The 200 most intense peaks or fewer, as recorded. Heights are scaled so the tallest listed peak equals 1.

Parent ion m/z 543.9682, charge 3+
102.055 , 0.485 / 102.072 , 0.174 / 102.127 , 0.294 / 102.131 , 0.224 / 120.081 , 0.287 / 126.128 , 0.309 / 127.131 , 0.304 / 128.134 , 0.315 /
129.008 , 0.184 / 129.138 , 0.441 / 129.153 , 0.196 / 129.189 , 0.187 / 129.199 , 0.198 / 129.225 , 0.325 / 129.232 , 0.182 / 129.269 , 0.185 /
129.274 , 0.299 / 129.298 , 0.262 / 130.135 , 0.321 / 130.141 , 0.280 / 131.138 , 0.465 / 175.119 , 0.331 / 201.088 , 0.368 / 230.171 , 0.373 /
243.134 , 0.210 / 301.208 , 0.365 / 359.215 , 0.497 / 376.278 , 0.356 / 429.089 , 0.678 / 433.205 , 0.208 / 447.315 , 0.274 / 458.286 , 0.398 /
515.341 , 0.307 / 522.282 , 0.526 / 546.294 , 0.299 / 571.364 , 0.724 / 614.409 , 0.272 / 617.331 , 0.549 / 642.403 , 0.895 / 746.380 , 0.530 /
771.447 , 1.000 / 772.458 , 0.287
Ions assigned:
175.119: y1+
433.205: y3+
546.294: y4+
617.331: y5+
746.380: y6+
359.215: b1+
458.286: b2+
571.364: b3+
642.403: b4+
771.447: b5+
614.409: a4+
201.088: internal AE
243.134: internal EL
102.055: E immonium
230.171: tag ion
126.128: reporter
127.131: reporter
128.134: reporter
129.138: reporter
130.135: reporter
130.141: reporter
131.138: reporter
772.458: b5+ isotope
Leading candidate: [TMT6plex]-EVLAELEALEER
Match confidence: very strong, 99%
Elemental formula: C68[13C]4H121N16[15N]O25 | Monoisotopic mass: 1628.8824 Da | Error: +0.2 ppm | Bond coverage: 10 of 11 | Observed mass: 1628.883 Da | Residues the ladder does not order: none

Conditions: Sampled organism(s): Rattus norvegicus. Experimental condition: strain: INS-1E; material: cell lysate; medium: Krebs-Ringer bicarbonate HEPES buffer; multiplexed conditions: high glucose 16.7 mM and low glucose 2.5 mM at 5, 30 and 60 min. Proteolysis was carried out with trypsin. Measured on LTQ Orbitrap Elite.